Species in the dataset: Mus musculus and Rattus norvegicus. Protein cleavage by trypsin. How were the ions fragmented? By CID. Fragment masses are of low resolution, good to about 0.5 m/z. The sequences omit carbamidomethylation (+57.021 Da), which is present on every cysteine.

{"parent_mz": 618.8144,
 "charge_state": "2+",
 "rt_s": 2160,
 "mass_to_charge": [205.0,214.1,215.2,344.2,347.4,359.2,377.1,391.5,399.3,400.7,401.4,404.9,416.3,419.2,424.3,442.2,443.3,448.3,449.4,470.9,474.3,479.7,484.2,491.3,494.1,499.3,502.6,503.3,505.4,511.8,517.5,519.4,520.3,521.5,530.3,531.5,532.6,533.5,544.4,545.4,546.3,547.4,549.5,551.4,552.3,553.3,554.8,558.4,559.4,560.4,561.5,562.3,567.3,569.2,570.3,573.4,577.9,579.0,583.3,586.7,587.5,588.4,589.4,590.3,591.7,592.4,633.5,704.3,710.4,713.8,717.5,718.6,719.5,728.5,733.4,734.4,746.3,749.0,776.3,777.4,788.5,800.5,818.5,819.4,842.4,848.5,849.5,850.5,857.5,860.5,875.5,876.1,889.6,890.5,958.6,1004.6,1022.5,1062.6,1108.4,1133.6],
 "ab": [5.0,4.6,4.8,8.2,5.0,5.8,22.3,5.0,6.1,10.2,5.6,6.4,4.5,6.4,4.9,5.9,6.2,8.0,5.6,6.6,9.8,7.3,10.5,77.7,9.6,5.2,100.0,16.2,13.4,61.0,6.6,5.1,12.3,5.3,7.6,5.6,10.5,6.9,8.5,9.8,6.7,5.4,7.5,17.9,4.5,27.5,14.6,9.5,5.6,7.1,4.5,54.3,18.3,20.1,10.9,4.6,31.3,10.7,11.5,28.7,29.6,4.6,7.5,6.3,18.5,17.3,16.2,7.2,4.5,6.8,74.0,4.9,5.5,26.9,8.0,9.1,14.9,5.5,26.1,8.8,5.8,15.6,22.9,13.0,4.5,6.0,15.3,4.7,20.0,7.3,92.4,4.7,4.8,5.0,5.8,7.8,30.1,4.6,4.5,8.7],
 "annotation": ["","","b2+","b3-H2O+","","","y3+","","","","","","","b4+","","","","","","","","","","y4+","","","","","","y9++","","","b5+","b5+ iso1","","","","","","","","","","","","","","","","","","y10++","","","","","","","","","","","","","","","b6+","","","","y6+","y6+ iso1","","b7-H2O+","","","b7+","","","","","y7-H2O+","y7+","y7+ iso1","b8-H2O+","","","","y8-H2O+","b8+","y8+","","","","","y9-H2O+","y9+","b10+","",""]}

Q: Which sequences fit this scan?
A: LTM[Oxidation]GTLLNSDR (prob. 99%)